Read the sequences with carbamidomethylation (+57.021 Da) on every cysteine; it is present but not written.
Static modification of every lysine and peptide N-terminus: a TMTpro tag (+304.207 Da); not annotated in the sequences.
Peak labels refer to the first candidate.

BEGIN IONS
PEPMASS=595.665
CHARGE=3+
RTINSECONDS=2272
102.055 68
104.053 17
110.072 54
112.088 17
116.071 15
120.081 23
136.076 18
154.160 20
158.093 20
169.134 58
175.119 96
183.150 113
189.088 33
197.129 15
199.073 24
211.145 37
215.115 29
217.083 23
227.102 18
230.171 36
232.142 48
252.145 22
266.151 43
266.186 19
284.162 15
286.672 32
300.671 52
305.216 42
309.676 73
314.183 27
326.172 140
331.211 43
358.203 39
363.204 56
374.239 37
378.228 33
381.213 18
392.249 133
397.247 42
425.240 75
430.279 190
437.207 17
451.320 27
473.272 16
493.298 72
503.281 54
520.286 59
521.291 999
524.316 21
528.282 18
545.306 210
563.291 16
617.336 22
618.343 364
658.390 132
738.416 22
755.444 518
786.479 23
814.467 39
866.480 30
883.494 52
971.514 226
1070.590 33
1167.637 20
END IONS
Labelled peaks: {"b2": 521.29, "y7": 755.44, "b3": 618.34, "y9": 971.51, "y5": 545.31, "y4": 430.28, "internal-PLD": 326.17, "b1": 392.25, "y6": 658.39, "internal-PL-28": 183.15, "y1": 175.12, "internal-PLDV": 425.24, "a2": 493.30, "imm. E": 102.06, "internal-PV-28": 169.13, "b2-18": 503.28, "b6-18": 883.49, "y2": 232.14, "y3": 331.21, "internal-PVS-18": 266.15, "cleaved tag": 305.22, "b5": 814.47, "internal-PL": 211.15, "y7^2+": 378.23, "y10": 1070.59, "internal-SE-28": 189.09, "y8-18": 866.48, "y2-17": 215.12, "y3-17": 314.18, "internal-SE-18": 199.07, "internal-SE": 217.08, "y7-17": 738.42, "y11": 1167.64, "y1-17": 158.09, "internal-EP": 227.10, "y5-17": 528.28, "internal-PPVS": 381.21, "imm. R-17": 112.09, "internal-PVS": 284.16, "internal-PV": 197.13}
Rank 1: SEPPVSEPLDVVGR - secure, 99%
Molecular formula: C72[13C]7H130N18[15N]2O26 | Theoretical neutral mass: 1783.9641 Da | Explained intensity: 85% | Bond coverage: 12 of 13 | Source protein: Phosphofurin acidic cluster sorting protein 1 (Pacs1, Q8K212) | Residues: 694-707

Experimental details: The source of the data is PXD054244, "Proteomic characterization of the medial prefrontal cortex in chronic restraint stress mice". The material is from Mus musculus. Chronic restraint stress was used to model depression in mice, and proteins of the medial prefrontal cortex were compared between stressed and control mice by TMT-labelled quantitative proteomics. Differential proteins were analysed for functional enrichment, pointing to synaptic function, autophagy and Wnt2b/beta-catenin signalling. Conditions of this sample: material: medial prefrontal cortex. Enzyme used for proteolysis: trypsin. Note that the instrument was Orbitrap Fusion Lumos.